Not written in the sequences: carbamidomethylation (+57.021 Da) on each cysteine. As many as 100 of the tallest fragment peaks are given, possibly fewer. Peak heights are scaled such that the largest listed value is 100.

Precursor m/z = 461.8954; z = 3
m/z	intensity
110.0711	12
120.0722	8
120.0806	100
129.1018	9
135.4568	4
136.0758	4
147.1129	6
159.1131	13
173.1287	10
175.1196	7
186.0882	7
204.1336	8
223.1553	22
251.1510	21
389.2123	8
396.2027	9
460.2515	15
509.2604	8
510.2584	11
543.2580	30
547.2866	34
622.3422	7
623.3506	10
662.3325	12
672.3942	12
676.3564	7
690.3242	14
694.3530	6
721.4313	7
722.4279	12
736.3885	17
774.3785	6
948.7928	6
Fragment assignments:
y1 +K 147.1129
y2 +G 204.1336
y4 +NA 389.2123
y5 +A 460.2515
y6 +S 547.2866
y7 +F 694.3530
b2 +HI 251.1510
b4 +YE 543.2580
b5 +F 690.3242
y1-H2O 129.1018
b3-H2O 396.2027
a2 223.1553
a5 662.3325
internal AN 186.0882
Imm-H 110.0711
Imm-F 120.0806
Imm-Y 136.0758
Proposed peptides:
1. HIYEFFSANAGK [very strong]
Modifications: none; Molecular formula: C65H90N16O18; Calculated mass: 1382.6619 Da; Error: +1.8 ppm; Bonds covered: 8 of 11; Protein match: Splicing factor, CC1 family protein (TGME49_312530, A0A125YMG0); Taxon: Toxoplasma gondii; Measured neutral mass: 1382.664 Da; Order not fixed by the main ion series: H1-I2, Y3-E4, N9-A10

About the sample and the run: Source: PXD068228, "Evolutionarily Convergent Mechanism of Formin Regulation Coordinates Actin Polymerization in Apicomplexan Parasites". The sample material stems from Toxoplasma gondii ME49. The digest was prepared with trypsin. Measurements were performed with Orbitrap Eclipse as the instrument.